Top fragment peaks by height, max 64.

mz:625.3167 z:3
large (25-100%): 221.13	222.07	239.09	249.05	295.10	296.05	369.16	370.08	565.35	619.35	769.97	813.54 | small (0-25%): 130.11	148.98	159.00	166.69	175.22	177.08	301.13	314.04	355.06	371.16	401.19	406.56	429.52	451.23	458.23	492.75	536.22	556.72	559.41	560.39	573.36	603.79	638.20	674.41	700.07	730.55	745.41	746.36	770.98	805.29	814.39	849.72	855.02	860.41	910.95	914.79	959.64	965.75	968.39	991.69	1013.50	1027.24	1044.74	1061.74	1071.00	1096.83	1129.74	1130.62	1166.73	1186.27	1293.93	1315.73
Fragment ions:
y1	175.22
y3	401.19
y4	458.23
y5	559.41
y6	745.41
y7	860.41
y12^2	769.97
y13^2	813.54
b2	249.05
b7^2	451.23
b9	1129.74
b9^2	565.35
b10	1315.73
b11-H2O^2	700.07
a2	221.13
precursor-H2O^3	619.35
W immonium	159.00
b9+i	1130.62
ID: [Gln->pyro-Glu]-QHSFFRDLDWTGLLR, 0.99
Modifications: cyclisation to pyroglutamate on the N-terminus; Mass error: +0.6 ppm; Intensity explained: 43%; Backbone bonds with an ion: 9 of 14; Protein match: Microtubule-associated serine/threonine-protein kinase 1 (Mast1, Q9R1L5); Measured neutral mass: 1872.928 Da; Order not shown by the fragments: Q1-H2, F4-D7

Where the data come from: The sample analysed here came from Mus musculus. Sample conditions: strain: Swiss; material: brain synaptic membrane fraction; time: postnatal day 15; extract: immunoprecipitation, on-bead tryptic digest. Digested with trypsin. MS instrument: Orbitrap Fusion Lumos | fragmentation: HCD. MS2 resolution: low (0.5 m/z tolerance).